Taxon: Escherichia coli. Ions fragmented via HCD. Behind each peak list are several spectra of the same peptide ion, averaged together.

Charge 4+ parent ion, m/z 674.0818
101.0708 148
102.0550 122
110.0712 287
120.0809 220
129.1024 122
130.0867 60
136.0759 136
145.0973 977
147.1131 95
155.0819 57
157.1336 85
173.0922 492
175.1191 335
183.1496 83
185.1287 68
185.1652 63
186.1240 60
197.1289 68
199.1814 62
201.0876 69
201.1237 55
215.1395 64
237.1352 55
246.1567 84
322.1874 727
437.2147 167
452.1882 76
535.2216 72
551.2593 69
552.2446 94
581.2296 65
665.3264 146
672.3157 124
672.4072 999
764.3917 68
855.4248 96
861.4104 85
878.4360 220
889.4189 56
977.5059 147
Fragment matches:
imm. Q: 101.07
imm. E: 102.06
imm. F: 120.08
imm. Y: 136.08
a2: 145.10
b2-H2O: 155.08
b2: 173.09
y1: 175.12
internal IT-H2O: 197.13
internal AE: 201.09
internal IT: 215.14
y2: 322.19
y3: 437.21
y4: 552.24
y5: 665.33
y6: 764.39
y7-NH3: 861.41
y7: 878.44
y8: 977.51
Top hit: TAEGGAEYVQPITGDNIVNVLDDFR 90%
Elemental formula: C117H181N31O42
Share of listed intensity explained: 61%
Order taken from the database: T1-A2, E3-I17